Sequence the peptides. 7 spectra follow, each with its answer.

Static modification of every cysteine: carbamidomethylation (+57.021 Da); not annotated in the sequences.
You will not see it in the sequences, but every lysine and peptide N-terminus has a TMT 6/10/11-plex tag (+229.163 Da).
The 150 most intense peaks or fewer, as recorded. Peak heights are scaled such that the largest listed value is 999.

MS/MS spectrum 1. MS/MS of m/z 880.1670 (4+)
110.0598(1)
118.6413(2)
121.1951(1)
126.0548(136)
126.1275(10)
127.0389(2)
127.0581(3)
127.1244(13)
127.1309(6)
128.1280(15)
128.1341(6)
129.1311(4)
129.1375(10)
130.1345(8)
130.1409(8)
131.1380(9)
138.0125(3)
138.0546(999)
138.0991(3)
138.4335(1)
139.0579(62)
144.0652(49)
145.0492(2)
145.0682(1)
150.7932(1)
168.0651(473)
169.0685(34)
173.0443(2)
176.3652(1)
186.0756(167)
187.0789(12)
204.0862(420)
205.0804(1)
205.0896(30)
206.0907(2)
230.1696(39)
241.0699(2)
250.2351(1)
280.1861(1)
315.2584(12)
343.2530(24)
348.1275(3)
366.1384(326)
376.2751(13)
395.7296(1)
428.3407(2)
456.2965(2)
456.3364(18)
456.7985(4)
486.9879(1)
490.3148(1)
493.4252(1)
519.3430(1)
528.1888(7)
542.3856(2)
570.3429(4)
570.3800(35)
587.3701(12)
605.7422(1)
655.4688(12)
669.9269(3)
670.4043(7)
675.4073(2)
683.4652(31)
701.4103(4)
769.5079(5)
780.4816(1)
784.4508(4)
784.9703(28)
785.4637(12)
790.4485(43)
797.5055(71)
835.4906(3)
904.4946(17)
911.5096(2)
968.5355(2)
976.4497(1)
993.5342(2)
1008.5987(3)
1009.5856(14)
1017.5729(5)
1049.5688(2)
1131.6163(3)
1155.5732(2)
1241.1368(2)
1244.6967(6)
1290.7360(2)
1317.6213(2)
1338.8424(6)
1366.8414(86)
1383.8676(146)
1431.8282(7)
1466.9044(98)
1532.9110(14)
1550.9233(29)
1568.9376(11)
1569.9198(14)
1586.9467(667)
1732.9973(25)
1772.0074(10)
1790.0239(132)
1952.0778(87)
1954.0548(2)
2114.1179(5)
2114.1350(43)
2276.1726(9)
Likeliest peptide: LLNINPN(+2133.77)K (0.90)
Calculated monoisotopic mass: 3516.6368 Da
Bond coverage: 6 of 7
Organism: Homo sapiens
Precursor neutral mass: 3516.639 Da
Ions assigned:
reporter ion 126.13
reporter ion 127.12
reporter ion 127.13
reporter ion 128.13
reporter ion 128.13
reporter ion 129.13
reporter ion 129.14
reporter ion 130.13
reporter ion 130.14
reporter ion 131.14
HexNAc fragment oxonium 138.05
HexNAc fragment oxonium 13C 139.06
HexNAc fragment oxonium 144.07
HexNAc fragment oxonium 13C 145.07
HexNAc-2H2O oxonium 168.07
HexNAc-2H2O oxonium 13C 169.07
HexNAc-H2O oxonium 186.08
HexNAc-H2O oxonium 13C 187.08
HexNAc oxonium 204.09
HexNAc oxonium 13C 205.09
HexNAc oxonium 13C2 206.09
whole tag 230.17
a1 315.26
b1 343.25
HexHexNAc oxonium 366.14
y1 376.28
b2 456.34
b3 570.38
y3 587.37
a4 655.47
b4 683.47
a5 769.51
b5 797.51
Y0 1383.87
Y1 1586.95
Y1+Fuc 1733.00
Y2 1790.02
Y3 1952.08
Y4 2114.14

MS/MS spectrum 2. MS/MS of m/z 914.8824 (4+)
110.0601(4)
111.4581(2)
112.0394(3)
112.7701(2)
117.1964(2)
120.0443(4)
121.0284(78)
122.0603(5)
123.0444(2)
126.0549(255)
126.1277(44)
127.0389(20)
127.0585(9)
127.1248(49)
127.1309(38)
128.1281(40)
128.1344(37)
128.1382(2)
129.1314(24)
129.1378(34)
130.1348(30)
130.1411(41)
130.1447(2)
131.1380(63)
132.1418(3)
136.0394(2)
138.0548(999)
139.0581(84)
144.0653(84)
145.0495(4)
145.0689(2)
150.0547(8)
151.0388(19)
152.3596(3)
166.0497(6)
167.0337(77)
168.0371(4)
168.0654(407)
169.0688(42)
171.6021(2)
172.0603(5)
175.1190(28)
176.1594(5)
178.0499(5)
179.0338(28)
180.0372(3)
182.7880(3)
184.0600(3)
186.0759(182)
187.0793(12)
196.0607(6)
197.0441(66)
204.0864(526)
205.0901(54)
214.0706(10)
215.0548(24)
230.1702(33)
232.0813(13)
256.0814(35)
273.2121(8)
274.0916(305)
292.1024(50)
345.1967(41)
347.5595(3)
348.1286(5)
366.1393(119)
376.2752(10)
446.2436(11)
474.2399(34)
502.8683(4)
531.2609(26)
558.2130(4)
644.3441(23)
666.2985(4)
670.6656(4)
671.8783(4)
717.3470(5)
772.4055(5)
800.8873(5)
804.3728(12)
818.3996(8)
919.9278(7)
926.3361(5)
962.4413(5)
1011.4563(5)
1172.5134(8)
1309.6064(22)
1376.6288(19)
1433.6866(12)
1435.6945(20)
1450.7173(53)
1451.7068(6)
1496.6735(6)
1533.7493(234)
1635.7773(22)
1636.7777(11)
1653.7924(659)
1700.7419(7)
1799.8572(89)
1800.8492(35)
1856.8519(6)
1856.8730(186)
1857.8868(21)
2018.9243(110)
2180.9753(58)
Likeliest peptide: DEGLCSANVTR carrying about 2206 Da of N-glycan of unsettled composition (0.90)
Precursor neutral mass: 3655.500 Da
Ions assigned:
reporter ion 126.13
reporter ion 127.12
reporter ion 127.13
reporter ion 128.13
reporter ion 128.13
reporter ion 128.14
reporter ion 129.13
reporter ion 129.14
reporter ion 130.13
reporter ion 130.14
reporter ion 130.14
reporter ion 131.14
reporter ion 13C 132.14
HexNAc fragment oxonium 138.05
HexNAc fragment oxonium 13C 139.06
HexNAc fragment oxonium 144.07
HexNAc fragment oxonium 13C 145.07
HexNAc-2H2O oxonium 168.07
HexNAc-2H2O oxonium 13C 169.07
y1 175.12
HexNAc-H2O oxonium 186.08
HexNAc-H2O oxonium 13C 187.08
HexNAc oxonium 204.09
HexNAc oxonium 13C 205.09
whole tag 230.17
NeuAc-H2O oxonium 274.09
NeuAc oxonium 292.10
b1 345.20
HexHexNAc oxonium 366.14
a2 446.24
b2 474.24
b3 531.26
b4 644.34
b5 804.37
Y0 1450.72
Y1 1653.79
Y1+Fuc 1799.86
Y1+Fuc 13C 1800.85
Y2 1856.87
Y2 13C 1857.89
Y3 2018.92
Y4 2180.98

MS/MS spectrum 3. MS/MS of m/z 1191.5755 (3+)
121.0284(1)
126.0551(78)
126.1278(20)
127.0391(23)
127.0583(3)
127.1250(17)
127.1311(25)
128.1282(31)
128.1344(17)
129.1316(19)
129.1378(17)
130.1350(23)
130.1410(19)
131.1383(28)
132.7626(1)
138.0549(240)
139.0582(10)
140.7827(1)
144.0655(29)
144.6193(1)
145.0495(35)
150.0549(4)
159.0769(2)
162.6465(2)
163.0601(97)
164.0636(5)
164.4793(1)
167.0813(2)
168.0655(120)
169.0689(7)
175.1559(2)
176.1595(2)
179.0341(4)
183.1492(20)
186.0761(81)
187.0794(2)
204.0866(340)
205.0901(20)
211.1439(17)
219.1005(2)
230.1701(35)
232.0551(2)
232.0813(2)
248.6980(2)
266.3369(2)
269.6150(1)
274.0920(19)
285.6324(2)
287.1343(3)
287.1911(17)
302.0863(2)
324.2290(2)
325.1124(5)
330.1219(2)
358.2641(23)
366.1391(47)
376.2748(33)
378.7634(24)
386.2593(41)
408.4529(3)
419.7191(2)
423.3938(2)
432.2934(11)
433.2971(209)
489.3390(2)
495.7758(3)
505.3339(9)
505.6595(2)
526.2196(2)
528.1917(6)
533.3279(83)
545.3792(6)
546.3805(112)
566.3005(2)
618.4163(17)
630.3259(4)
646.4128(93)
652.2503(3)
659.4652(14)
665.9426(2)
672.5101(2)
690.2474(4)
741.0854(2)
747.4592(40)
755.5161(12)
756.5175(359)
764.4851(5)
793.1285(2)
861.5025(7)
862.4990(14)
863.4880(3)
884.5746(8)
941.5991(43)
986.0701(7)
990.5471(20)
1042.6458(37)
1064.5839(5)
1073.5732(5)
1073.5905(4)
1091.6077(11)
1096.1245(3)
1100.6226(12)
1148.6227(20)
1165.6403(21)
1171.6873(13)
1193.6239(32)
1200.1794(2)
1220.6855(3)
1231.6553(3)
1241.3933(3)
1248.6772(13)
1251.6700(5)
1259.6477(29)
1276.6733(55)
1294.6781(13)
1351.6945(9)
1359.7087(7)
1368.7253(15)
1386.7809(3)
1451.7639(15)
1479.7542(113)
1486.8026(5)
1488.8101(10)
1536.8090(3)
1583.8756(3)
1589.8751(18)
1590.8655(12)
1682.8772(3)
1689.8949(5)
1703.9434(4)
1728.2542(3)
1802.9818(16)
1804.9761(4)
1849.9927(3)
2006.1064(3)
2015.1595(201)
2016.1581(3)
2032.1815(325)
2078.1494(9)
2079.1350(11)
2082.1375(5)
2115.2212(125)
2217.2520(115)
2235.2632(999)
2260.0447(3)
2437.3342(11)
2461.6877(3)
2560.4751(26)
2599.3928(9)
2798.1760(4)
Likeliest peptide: GVFITN(+1540.53)ETGQPLIGK (0.90)
Calculated monoisotopic mass: 3571.7055 Da
Bond coverage: 14 of 14
Organism: Homo sapiens
Precursor neutral mass: 3571.705 Da
Ions assigned:
reporter ion 126.13
reporter ion 127.13
reporter ion 127.13
reporter ion 128.13
reporter ion 128.13
reporter ion 129.13
reporter ion 129.14
reporter ion 130.14
reporter ion 130.14
reporter ion 131.14
HexNAc fragment oxonium 138.05
HexNAc fragment oxonium 13C 139.06
HexNAc fragment oxonium 144.07
TG internal 159.08
HexNAc-2H2O oxonium 168.07
HexNAc-2H2O oxonium 13C 169.07
PL-CO internal 183.15
HexNAc-H2O oxonium 186.08
HexNAc-H2O oxonium 13C 187.08
HexNAc oxonium 204.09
HexNAc oxonium 13C 205.09
PL internal 211.14
whole tag 230.17
TGQ internal 287.13
b1 287.19
PLI internal 324.23
a2 358.26
HexHexNAc oxonium 366.14
y1 376.27
y5²⁺ 378.76
b2 386.26
y2 433.30
b3 533.33
y3 546.38
a4 618.42
b4 646.41
y4 659.47
b5 747.46
y5 756.52
y7 941.60
b7 990.55
y8 1042.65
b9 1148.62
y9 1171.69
a10 1248.68
b10-NH3 1259.65
b10 1276.67
Y0 2032.18
Y1 2235.26

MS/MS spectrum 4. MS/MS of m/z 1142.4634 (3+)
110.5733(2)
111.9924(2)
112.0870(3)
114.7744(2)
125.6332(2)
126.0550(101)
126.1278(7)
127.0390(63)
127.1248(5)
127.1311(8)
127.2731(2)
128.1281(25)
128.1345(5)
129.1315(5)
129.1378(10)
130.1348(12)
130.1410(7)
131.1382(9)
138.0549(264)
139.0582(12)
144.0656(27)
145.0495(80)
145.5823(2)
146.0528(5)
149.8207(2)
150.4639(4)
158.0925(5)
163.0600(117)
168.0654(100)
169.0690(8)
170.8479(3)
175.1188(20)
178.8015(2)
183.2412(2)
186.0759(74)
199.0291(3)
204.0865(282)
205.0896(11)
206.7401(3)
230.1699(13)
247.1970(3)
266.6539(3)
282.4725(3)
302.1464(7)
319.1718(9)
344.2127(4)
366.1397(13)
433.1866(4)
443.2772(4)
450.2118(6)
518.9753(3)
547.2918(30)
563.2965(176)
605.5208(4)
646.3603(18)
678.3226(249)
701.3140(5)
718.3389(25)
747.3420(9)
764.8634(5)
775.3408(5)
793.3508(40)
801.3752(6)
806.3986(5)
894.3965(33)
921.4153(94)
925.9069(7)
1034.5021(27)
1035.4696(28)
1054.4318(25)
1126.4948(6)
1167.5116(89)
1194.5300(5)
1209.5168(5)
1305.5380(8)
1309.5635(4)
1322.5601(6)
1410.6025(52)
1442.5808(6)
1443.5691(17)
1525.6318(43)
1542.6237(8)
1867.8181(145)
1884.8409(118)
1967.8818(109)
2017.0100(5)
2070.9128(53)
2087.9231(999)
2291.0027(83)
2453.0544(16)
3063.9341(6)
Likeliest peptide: N(+1540.53)VCDICTDDLMGSR (0.90)
Calculated monoisotopic mass: 3424.3664 Da
Bond coverage: 7 of 13
Organism: Homo sapiens
Precursor neutral mass: 3424.368 Da
Ions assigned:
immonium R-NH3 112.09
reporter ion 126.13
reporter ion 127.12
reporter ion 127.13
reporter ion 128.13
reporter ion 128.13
reporter ion 129.13
reporter ion 129.14
reporter ion 130.13
reporter ion 130.14
reporter ion 131.14
HexNAc fragment oxonium 138.05
HexNAc fragment oxonium 13C 139.06
HexNAc fragment oxonium 144.07
HexNAc-2H2O oxonium 168.07
HexNAc-2H2O oxonium 13C 169.07
y1 175.12
HexNAc-H2O oxonium 186.08
HexNAc oxonium 204.09
HexNAc oxonium 13C 205.09
whole tag 230.17
HexHexNAc oxonium 366.14
y5 563.30
y6 678.32
b4 718.34
y7 793.35
y8 894.40
y9 1054.43
y10 1167.51
Y0 1884.84
Y1 2087.92
Y2 2291.00
Y3 2453.05

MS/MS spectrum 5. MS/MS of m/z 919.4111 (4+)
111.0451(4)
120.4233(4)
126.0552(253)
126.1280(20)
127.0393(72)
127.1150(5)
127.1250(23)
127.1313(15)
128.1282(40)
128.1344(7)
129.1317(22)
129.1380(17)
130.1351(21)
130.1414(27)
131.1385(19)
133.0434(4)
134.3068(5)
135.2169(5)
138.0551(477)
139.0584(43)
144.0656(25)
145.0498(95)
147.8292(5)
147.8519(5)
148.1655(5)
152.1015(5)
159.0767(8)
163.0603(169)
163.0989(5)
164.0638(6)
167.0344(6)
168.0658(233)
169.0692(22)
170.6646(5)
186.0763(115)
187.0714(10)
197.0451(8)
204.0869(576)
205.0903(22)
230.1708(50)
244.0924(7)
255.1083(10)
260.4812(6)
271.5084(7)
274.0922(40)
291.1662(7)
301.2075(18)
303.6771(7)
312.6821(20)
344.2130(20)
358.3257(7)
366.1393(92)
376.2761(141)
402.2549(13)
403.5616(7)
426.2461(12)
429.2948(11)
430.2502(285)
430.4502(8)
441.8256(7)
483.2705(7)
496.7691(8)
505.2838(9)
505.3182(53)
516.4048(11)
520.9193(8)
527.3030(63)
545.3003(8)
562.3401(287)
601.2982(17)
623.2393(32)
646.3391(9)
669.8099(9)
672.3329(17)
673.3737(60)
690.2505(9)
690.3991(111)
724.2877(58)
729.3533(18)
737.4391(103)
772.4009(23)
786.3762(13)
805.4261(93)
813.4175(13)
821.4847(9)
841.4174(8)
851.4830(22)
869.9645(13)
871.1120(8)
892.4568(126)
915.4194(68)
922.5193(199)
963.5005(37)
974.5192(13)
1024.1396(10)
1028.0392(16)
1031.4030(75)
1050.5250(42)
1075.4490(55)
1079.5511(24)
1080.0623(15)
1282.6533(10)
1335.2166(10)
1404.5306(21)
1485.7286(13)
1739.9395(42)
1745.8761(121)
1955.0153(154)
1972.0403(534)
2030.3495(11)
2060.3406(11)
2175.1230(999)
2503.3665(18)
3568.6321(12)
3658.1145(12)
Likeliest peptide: AEPPLN(+1702.58)ASASDQGEK (0.90)
Calculated monoisotopic mass: 3673.6128 Da
Bond coverage: 13 of 14
Organism: Homo sapiens
Precursor neutral mass: 3673.615 Da
Ions assigned:
reporter ion 126.13
reporter ion 127.13
reporter ion 127.13
reporter ion 128.13
reporter ion 128.13
reporter ion 129.13
reporter ion 129.14
reporter ion 130.14
reporter ion 130.14
reporter ion 131.14
HexNAc fragment oxonium 138.06
HexNAc fragment oxonium 13C 139.06
HexNAc fragment oxonium 144.07
AS internal 159.08
HexNAc-2H2O oxonium 168.07
HexNAc-2H2O oxonium 13C 169.07
HexNAc-H2O oxonium 186.08
GE internal 187.07
HexNAc oxonium 204.09
HexNAc oxonium 13C 205.09
whole tag 230.17
DQ internal 244.09
b1 301.21
HexHexNAc oxonium 366.14
y1 376.28
a2 402.25
b2 430.25
y2 505.32
b3 527.30
y3 562.34
y4-NH3 673.37
y4 690.40
b5 737.44
y5 805.43
b6 851.48
y6 892.46
b7 922.52
y7 963.50
y8 1050.53
b11 1282.65
Y0 1972.04
Y1 2175.12

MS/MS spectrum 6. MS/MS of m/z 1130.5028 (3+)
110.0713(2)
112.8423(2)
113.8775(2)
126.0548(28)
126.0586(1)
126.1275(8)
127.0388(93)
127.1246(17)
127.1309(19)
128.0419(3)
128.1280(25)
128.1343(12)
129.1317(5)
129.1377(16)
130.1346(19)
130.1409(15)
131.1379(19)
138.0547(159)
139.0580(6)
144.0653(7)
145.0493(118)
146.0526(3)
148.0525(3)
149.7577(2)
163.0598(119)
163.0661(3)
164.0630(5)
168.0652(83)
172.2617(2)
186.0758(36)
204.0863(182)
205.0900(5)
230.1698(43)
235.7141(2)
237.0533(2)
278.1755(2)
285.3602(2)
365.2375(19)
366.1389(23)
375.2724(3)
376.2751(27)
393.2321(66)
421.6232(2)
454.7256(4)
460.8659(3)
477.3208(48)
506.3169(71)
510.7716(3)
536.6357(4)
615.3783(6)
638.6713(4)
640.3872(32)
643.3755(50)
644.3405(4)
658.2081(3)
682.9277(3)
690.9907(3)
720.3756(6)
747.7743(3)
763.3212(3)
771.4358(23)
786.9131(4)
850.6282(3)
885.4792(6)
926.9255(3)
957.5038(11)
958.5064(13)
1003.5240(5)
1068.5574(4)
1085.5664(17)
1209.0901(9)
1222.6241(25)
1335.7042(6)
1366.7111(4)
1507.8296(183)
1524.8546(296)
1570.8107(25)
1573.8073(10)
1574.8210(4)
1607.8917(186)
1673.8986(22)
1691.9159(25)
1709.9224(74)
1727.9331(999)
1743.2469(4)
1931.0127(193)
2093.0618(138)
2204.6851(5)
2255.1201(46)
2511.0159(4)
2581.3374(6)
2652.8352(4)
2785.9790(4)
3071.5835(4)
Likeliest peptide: YIHQN(+1864.63)YTK (0.90)
Calculated monoisotopic mass: 3388.4844 Da
Bond coverage: 7 of 7
Organism: Homo sapiens
Precursor neutral mass: 3388.487 Da
Ions assigned:
reporter ion 126.13
reporter ion 127.12
reporter ion 127.13
reporter ion 128.13
reporter ion 128.13
reporter ion 129.13
reporter ion 129.14
reporter ion 130.13
reporter ion 130.14
reporter ion 131.14
HexNAc fragment oxonium 138.05
HexNAc fragment oxonium 13C 139.06
HexNAc-2H2O oxonium 168.07
HexNAc-H2O oxonium 186.08
HexNAc oxonium 204.09
HexNAc oxonium 13C 205.09
whole tag 230.17
a1 365.24
HexHexNAc oxonium 366.14
y1 376.28
b1 393.23
y2 477.32
b2 506.32
y3 640.39
b3 643.38
b4 771.44
Y0 1524.85
Y1 1727.93
Y2 1931.01
Y3 2093.06
Y4 2255.12

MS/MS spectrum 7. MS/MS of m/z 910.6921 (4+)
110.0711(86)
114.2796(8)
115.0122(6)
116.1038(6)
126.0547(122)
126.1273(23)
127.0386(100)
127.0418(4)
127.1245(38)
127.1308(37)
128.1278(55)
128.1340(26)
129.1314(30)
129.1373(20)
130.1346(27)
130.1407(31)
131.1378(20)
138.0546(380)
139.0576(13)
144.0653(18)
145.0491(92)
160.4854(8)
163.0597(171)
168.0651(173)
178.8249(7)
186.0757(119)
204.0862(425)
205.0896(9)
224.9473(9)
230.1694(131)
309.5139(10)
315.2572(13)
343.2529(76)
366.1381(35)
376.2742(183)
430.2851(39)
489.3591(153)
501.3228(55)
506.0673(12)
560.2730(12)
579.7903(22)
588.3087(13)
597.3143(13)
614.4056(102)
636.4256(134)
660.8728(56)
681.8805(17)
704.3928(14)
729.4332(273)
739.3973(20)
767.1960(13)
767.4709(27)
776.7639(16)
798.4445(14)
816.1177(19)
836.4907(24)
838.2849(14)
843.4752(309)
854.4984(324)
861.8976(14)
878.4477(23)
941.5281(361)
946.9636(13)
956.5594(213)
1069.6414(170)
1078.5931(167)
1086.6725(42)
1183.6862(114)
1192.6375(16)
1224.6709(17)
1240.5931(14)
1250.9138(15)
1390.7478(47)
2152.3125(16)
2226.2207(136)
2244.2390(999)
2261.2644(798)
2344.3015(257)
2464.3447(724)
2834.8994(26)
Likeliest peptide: LSALDNLLN(+1378.48)HSSMFLK (0.90)
Calculated monoisotopic mass: 3638.7412 Da
Bond coverage: 15 of 15
Organism: Homo sapiens
Precursor neutral mass: 3638.739 Da
Ions assigned:
immonium H 110.07
reporter ion 126.13
reporter ion 127.12
reporter ion 127.13
reporter ion 128.13
reporter ion 128.13
reporter ion 129.13
reporter ion 129.14
reporter ion 130.13
reporter ion 130.14
reporter ion 131.14
HexNAc fragment oxonium 138.05
HexNAc fragment oxonium 13C 139.06
HexNAc fragment oxonium 144.07
HexNAc-2H2O oxonium 168.07
HexNAc-H2O oxonium 186.08
HexNAc oxonium 204.09
HexNAc oxonium 13C 205.09
whole tag 230.17
a1 315.26
b1 343.25
HexHexNAc oxonium 366.14
y1 376.27
b2 430.29
y2 489.36
b3 501.32
y8-NH3²⁺ 588.31
b4 614.41
y3 636.43
b10²⁺ 660.87
b11²⁺ 704.39
b5 729.43
b12-NH3²⁺ 739.40
y4 767.47
y5-H2O 836.49
b6 843.48
y5 854.50
b14-NH3²⁺ 878.45
y6 941.53
b7 956.56
b8 1069.64
y7 1078.59
b9 1183.69
y8 1192.64
b11-NH3 1390.75
Y0 2261.26
Y1 2464.34

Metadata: The sample was prepared from Homo sapiens. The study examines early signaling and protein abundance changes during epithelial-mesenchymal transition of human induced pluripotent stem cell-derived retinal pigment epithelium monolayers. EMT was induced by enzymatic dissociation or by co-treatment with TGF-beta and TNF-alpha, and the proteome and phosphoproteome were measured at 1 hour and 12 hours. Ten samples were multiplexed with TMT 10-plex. The peptides come from proteins digested with trypsin. The mass spectrometer used for acquisition was Q Exactive. Where isotope peaks gave a fragment's charge, it was converted to its singly charged m/z.